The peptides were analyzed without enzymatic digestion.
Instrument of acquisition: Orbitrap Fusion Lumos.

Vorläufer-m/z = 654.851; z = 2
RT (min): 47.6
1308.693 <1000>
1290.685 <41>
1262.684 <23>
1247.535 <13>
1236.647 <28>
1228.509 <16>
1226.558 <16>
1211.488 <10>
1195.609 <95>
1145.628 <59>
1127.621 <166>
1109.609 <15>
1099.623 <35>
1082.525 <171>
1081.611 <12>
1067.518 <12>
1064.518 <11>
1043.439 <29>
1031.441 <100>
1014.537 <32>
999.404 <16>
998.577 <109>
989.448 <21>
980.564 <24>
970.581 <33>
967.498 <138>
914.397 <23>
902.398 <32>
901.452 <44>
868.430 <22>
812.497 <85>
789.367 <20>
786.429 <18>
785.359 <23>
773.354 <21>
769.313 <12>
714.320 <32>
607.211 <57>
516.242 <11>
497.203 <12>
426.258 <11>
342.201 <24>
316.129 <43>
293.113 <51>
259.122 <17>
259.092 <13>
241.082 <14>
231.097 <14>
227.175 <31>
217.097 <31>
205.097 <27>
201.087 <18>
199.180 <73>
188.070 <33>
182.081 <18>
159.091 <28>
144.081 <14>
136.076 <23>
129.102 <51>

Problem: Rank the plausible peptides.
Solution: LLDVRSKWEY
Match confidence: secure, 99%
Other candidates: none

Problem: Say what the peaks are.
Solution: {"1308.693": "precursor", "1082.525": "y(8)", "1127.621": "b(9)", "967.498": "y(7)", "998.577": "b(8)", "1195.609": "y(9)", "812.497": "b(7)", "199.180": "a(2)", "293.113": "y(2)-H2O", "1099.623": "a(9)", "970.581": "a(8)", "227.175": "b(2)", "159.091": "immonium W", "342.201": "b(3)", "980.564": "b(8)-H2O", "136.076": "immonium Y", "868.430": "y(6)", "182.081": "y(1)", "1109.609": "b(9)-H2O", "497.203": "y(3)", "1064.518": "y(8)-H2O"}

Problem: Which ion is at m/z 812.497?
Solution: What appears at m/z 812.497 is b(7), namely the first 7 residues (LLDVRSK), charge 1+.